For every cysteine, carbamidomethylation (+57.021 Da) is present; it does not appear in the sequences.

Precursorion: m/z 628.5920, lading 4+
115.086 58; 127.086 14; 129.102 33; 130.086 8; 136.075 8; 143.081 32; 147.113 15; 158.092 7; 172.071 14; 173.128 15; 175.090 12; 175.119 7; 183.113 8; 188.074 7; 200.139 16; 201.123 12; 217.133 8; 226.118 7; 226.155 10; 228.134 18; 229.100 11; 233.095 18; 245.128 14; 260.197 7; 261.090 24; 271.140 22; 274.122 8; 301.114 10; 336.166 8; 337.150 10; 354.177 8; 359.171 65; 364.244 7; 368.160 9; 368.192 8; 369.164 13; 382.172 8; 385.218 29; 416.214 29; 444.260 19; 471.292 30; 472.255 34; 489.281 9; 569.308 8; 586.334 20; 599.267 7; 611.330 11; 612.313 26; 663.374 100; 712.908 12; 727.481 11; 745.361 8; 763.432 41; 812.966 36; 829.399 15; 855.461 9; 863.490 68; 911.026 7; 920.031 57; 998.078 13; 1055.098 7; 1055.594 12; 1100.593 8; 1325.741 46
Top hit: AAMENGVLTVTVPKEEDKKPQVK - 99%
Precursor error: -1.0 ppm; Bonds covered: 14 of 22; Source protein: SHSP domain-containing protein (LOC100500475, C6T1V2); Protein positions: 129-151; Protein's organism: Glycine max; Order taken from the database: G6-V7, P13-K14, E15-D17, P20-V22
Marked peaks:
115.086 → a2
129.102 → y1-H2O
130.086 → y1-NH3
143.081 → b2
147.113 → y1
172.071 → int. NG
173.128 → int. TV-CO
183.113 → int. TV-H2O
200.139 → int. QV-CO
201.123 → int. TV
226.118 → int. PQ
226.155 → int. PK
228.134 → int. QV
233.095 → int. ME-CO
261.090 → int. ME
271.140 → int. NGV
274.122 → b3
301.114 → int. ENG
364.244 → y6^2
471.292 → y4
599.267 → int. PKEED
663.374 → y11^2
712.908 → y12^2
727.481 → y6
763.432 → y13^2
812.966 → y14^2
863.490 → y15^2
911.026 → y16-H2O^2
920.031 → y16^2
998.078 → y18^2
1055.098 → y19^2
1055.594 → y19^2 iso1
1100.593 → y9
1325.741 → y11

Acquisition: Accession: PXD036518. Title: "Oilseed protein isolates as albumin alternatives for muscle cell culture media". The sample was digested using trypsin. Instrument and fragmentation method: Orbitrap Exploris 480, HCD.